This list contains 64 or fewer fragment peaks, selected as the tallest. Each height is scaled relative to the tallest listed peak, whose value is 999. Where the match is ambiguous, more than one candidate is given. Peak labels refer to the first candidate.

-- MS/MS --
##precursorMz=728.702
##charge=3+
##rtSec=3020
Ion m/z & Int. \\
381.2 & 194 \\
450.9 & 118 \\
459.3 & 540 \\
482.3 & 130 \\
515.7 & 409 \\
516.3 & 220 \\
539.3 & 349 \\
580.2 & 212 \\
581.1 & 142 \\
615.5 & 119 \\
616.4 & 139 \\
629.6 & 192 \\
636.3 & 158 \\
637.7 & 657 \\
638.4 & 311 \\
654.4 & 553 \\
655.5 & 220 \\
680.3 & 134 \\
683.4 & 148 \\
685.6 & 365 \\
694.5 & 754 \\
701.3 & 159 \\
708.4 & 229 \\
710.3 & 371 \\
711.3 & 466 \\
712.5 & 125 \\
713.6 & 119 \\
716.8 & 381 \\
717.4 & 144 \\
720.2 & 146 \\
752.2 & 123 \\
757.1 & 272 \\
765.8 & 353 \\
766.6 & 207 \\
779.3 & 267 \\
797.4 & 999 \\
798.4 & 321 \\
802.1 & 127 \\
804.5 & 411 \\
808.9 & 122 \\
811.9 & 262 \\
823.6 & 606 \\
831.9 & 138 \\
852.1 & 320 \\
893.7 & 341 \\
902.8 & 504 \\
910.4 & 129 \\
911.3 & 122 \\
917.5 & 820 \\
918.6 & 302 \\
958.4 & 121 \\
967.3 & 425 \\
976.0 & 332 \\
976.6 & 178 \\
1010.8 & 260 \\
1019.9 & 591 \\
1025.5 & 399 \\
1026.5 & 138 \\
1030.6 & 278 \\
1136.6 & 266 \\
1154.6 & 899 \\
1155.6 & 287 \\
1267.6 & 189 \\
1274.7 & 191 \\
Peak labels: y3 +FSK (381.2) | y4 +T (482.3) | y5 +G (539.3) | y6 +D (654.4) | y7 +E[Methyl] (797.4) | y8 +I (910.4) | y9 +D (1025.5) | y10 +E (1154.6) | y11 +I (1267.6) | y17²⁺ (958.4) | b7 (804.5) | b8 +L (917.5) | b8²⁺ (459.3) | b9 +I (1030.6) | b9²⁺ (515.7) | b10²⁺ +E (580.2) | b11 +D (1274.7) | b11²⁺ (637.7) | b12²⁺ +I (694.5) | b13²⁺ +E[Methyl] (765.8) | b14²⁺ +D (823.6) | b15²⁺ +G (852.1) | b16²⁺ +T (902.8) | b17²⁺ +F (976.0) | b18²⁺ +S (1019.9) | y6-H2O (636.3) | b13-H2O²⁺ (757.1) | y6+i (655.5) | y7+i (798.4) | b8+i (918.6) | y9+i (1026.5) | y10+i (1155.6)
Sequences that fit:
1. RLDFTGNLIEDIE[Methyl]DGTFSK - 0.90
Modifications: methylation on E13
Chemical formula: C96H150N24O34
Theoretical neutral mass: 2183.0746 Da
Explained intensity: 65%
Backbone bonds with an ion: 13 of 18
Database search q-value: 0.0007
Protein's organism: Homo sapiens
Order not shown by the fragments: R1-L2, D3-N7

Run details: The specimen is from Homo sapiens. The sample: clinical group: herniated disc. For digestion, trypsin was used. Spectra from LTQ Orbitrap Velos, fragmentation method CID. Expect fragment mass errors of up to 0.5 m/z.